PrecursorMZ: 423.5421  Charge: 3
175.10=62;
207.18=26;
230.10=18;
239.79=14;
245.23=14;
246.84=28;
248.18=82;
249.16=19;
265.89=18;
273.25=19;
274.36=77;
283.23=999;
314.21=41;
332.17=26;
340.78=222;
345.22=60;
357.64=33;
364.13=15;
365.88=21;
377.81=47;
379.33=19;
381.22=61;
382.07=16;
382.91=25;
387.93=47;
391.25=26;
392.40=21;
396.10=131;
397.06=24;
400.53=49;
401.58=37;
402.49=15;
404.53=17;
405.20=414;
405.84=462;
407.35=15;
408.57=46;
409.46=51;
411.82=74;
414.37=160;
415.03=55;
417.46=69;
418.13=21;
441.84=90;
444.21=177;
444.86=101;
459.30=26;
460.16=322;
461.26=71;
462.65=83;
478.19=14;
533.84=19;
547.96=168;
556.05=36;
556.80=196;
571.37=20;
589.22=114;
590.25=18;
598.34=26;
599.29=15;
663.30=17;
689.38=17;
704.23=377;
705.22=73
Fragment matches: 175.10 y(1); 283.23 y(4)++; 340.78 y(5)++; 405.20 y(6)++; 462.65 y(7)++; 345.22 b(1); 460.16 b(2); 589.22 b(3); 704.23 b(4); 396.10 b(5)++; 547.96 b(7)++; 590.25 b(3) M+1; 705.22 b(4) M+1
Hits:
#1 [TMT6plex]-DDEDSFRR 0.99
Modifications: a TMT 6/10/11-plex tag on the N-terminus | Formula: C49[13C]4H82N15[15N]O20 | Theoretical neutral mass: 1267.5996 Da | Explained intensity: 54% | Bond coverage: 6 of 7 | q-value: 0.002 | Protein match: 5'-3' exoribonuclease 2 (XRN2, Q9H0D6) | Residues: 409-416 | Organism: Homo sapiens | Precursor neutral mass: 1267.604 Da | Order not fixed by the main ion series: F6-R7

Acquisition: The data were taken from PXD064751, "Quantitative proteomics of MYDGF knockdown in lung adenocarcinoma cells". Sample organism: Homo sapiens. The protease here was trypsin. The spectra come from Orbitrap Fusion Lumos, and fragmentation was by CID. Fragment tolerance: 0.5 m/z.